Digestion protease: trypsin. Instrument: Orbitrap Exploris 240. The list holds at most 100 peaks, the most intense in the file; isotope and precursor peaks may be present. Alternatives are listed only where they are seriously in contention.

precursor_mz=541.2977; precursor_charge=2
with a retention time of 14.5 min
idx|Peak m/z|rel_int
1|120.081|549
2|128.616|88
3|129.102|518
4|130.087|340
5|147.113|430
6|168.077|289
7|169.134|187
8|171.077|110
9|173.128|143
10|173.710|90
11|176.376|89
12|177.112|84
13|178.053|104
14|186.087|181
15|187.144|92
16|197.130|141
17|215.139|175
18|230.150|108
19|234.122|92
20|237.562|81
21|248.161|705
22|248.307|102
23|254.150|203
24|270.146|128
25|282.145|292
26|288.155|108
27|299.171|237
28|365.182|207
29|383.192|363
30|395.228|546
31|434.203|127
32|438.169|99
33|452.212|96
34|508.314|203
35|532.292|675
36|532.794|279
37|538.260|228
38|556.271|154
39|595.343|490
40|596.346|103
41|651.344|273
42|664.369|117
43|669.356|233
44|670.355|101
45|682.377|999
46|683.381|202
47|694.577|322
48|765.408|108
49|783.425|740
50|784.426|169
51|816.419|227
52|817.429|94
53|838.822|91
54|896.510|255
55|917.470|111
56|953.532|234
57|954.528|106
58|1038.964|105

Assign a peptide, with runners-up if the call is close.
QGLTSSLFTK (secure)

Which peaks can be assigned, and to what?
682.377	y(6)+
783.425	y(7)+
248.161	y(2)+
532.292	p-H2O++
120.081	imm(F)
395.228	y(3)+
129.102	y(1)-H2O+
595.343	y(5)+
147.113	y(1)+
383.192	b(4)-NH3+
130.087	y(1)-NH3+
282.145	b(3)-NH3+
168.077	b(2)-H2O+
532.794	p-H2O++ isotope
896.510	y(8)+
299.171	b(3)+
953.532	y(9)+
669.356	b(7)-H2O+
816.419	b(8)-H2O+
508.314	y(4)+
683.381	y(6)+ isotope
186.087	b(2)+
215.139	internal-LT
784.426	y(7)+ isotope
556.271	b(6)-H2O+
197.130	internal-LT-H2O
270.146	internal-SSL-H2O
664.369	y(6)-H2O+
917.470	b(9)-H2O+
288.155	internal-SSL
765.408	y(7)-H2O+
230.150	y(2)-H2O+
954.528	y(9)+ isotope
596.346	y(5)+ isotope
670.355	b(7)-H2O+ isotope
817.429	b(8)-H2O+ isotope
187.144	internal-LT-CO

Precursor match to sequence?
Theoretical m/z = 541.2980, thus error = -0.6 ppm.

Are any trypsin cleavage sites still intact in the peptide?
The peptide contains none.